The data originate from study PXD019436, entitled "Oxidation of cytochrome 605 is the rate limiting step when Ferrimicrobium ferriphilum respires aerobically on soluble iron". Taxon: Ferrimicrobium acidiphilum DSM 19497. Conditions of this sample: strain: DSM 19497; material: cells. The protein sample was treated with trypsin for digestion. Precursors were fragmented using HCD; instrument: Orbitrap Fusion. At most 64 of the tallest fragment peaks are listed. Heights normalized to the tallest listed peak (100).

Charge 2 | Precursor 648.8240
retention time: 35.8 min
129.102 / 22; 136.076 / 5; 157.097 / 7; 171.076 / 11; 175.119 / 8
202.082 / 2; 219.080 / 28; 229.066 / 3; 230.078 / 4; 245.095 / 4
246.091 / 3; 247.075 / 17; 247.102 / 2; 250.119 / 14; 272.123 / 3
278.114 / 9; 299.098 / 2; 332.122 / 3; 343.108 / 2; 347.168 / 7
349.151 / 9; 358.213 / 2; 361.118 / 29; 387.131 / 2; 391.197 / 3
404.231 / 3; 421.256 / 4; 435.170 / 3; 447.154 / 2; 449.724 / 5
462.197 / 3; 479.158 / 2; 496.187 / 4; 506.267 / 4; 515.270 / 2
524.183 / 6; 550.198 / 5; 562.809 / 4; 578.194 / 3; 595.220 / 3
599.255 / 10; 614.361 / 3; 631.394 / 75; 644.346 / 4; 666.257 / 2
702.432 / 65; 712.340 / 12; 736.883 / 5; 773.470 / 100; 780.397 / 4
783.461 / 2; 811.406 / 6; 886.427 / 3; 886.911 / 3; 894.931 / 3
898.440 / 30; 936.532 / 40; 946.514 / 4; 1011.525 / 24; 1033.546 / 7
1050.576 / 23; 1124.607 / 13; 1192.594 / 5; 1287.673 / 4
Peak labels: 175.119 (y1), 421.256 (y3), 631.394 (y5), 702.432 (y6), 773.470 (y7), 936.532 (y8), 1050.576 (y9), 247.075 (b2), 361.118 (b3), 524.183 (b4), 595.220 (b5), 666.257 (b6), 404.231 (y3-NH3), 614.361 (y5-NH3), 1033.546 (y9-NH3), 229.066 (b2-H2O), 343.108 (b3-H2O), 578.194 (b5-NH3), 219.080 (a2), 496.187 (a4), 246.091 (MN internal), 250.119 (NY-CO internal), 278.114 (NY internal), 349.151 (NYA internal), 358.213 (PIF internal), 136.076 (Imm-Y)
Top candidate: DMNYAAPIFVR
Assignment confidence: 0.99
Close rivals: nothing close
Chemical formula: C59H89N15O16S; Theoretical neutral mass: 1295.6332 Da; Bonds covered: 7 of 10; Observed mass: 1295.633 Da; Stretches of unproven order: D1-M2, P7-I8, F9-V10